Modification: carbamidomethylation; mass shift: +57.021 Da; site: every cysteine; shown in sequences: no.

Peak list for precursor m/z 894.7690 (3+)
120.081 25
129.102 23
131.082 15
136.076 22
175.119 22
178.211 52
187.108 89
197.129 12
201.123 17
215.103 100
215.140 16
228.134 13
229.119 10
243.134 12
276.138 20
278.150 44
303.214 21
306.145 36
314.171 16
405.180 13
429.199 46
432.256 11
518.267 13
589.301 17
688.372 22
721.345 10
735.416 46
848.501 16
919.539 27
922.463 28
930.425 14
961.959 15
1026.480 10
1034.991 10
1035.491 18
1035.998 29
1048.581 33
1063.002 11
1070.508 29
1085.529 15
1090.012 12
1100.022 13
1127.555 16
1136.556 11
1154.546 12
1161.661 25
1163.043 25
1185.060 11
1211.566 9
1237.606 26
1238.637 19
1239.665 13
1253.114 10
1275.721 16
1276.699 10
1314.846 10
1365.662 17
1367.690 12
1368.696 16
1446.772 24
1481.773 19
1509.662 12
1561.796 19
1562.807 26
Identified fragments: y1+ +R (175.12), y2+ +K (303.21), y3+ +E (432.26), y6+ +GFV (735.42), y7+ +L (848.50), y8+ +A (919.54), y9+ +E (1048.58), y10+ +L (1161.66), y13+ +GNN (1446.77), y14+ +D (1561.80), y18++ (1034.99), y19++ +A (1070.51), b2+ +DV (215.10), b3+ +V (314.17), b4+ +D (429.20), y18-NH3++ (1026.48), a2+ (187.11), internal DI-CO (201.12), internal LE-CO (215.14), internal NL (228.13), internal DI (229.12), internal LE (243.13), immonium F (120.08), y18++ 13C (1035.49), y18++ 13C2 (1036.00), y14+ 13C (1562.81)
Peptide call: DVVDIAFDNMDGNNLEALGFVEKR with an M+1 precursor [0.85]
PTMs: none
Molecular formula: C116H181N31O40S
Bond coverage: 15 of 23
Order not shown by the fragments: D1-V2, F7-M10, G12-N14, G19-V21

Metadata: This one is from Borreliella burgdorferi. Experimental condition: run type: fraction series; strain: B31-5A4; extract: total proteome, high pH reversed-phase fractionation; fraction: fraction 1.